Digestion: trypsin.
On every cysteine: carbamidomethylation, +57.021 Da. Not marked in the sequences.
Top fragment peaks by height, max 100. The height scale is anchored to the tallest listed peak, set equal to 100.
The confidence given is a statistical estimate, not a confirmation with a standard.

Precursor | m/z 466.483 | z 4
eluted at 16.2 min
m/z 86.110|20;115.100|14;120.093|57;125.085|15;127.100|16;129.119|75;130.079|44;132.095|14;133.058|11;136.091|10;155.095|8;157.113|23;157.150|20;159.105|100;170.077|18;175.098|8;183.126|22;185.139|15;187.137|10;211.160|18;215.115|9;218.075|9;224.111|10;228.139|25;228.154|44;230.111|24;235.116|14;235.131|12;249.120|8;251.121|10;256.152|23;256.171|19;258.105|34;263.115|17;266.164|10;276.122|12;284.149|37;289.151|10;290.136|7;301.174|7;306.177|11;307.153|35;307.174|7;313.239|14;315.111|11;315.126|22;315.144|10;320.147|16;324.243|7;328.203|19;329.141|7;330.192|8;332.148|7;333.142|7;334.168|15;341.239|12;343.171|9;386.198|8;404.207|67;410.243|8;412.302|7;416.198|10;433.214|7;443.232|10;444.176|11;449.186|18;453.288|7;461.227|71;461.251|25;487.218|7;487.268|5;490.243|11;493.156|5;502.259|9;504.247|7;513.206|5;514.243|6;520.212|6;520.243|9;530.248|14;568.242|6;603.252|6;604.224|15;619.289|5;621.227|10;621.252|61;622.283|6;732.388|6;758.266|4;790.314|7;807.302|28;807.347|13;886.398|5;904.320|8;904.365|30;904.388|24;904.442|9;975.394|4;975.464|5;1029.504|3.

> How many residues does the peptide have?
Number of residues: 16.

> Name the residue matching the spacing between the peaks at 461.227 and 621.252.
That is a gap of 160.025, so it matches cysteine (C) with carbamidomethylation (residue mass 160.031).

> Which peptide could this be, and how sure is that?
GVALVDFWAPWCGPCK
Probability: 0.99

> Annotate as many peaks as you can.
228.14 is b3; 307.15 is y2; 341.24 is b4; 386.20 is y3-H2O; 404.21 is y3; 444.18 is y7-NH3++; 449.19 is int. DFW; 461.23 is y4; 502.26 is int. FWAP; 604.22 is y5-NH3; 621.25 is y5; 790.31 is y6-NH3; 807.35 is y6; 904.39 is y7; 975.39 is y8

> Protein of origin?
Thioredoxin (trxA, P66928, Helicobacter pylori), residues 19 to 34.

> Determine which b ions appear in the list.
b3 and b4.